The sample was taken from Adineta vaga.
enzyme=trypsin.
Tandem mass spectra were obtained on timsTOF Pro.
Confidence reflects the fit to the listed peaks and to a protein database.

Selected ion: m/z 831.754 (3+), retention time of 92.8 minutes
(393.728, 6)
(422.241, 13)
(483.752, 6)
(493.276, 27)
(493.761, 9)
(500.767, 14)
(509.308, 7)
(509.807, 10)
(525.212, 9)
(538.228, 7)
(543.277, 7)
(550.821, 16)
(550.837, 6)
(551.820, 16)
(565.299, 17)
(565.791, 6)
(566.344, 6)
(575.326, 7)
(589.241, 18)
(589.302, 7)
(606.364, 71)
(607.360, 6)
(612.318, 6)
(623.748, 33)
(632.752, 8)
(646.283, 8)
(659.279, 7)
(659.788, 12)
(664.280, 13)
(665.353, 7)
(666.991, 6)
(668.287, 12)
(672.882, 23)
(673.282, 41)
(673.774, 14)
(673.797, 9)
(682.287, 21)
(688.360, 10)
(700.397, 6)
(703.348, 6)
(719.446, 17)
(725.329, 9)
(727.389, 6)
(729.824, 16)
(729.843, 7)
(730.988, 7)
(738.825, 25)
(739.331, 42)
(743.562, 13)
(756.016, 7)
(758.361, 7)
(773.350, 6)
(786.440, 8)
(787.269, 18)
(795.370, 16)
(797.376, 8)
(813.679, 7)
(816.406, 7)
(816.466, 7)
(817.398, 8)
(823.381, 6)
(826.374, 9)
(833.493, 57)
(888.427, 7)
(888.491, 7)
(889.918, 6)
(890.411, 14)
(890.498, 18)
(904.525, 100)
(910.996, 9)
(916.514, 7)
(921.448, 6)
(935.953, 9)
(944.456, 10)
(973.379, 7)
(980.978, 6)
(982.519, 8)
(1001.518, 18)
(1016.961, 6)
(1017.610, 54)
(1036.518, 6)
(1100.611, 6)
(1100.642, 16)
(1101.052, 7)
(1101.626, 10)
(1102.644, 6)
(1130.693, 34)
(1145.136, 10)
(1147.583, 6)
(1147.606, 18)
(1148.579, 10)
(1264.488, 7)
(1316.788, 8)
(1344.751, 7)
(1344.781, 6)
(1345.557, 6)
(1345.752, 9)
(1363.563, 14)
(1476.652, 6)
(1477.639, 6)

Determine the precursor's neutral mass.
Evaluating 3 × (m/z − 1.00728) gives 2492.240 Da.

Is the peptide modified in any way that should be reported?
No, nothing to report.

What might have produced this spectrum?
FDKPSEDDDQSVLLANIIAQFK, probability 99%

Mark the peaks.
422.24 → y3
493.28 → y4
509.31 → y9++
525.21 → b9++
589.24 → b10++
606.36 → y5
623.75 → b11-H2O++
632.75 → b11++
673.28 → b12-H2O++
673.77 → b12-NH3++
682.29 → b12++
719.45 → y6
729.82 → b13-H2O++
738.83 → b13++
739.33 → b13++ iso1
795.37 → b14++
816.47 → y7-NH3
833.49 → y7
904.53 → y8
935.95 → b17-NH3++
944.46 → b17++
1017.61 → y9
1036.52 → b19++
1130.69 → y10
1264.49 → b11
1316.79 → y12
1345.56 → b12-H2O
1363.56 → b12
1476.65 → b13

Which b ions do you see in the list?
b9, b10, b11, b12, b13, b14, b17 and b19.

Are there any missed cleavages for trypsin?
Missed cleavages: none.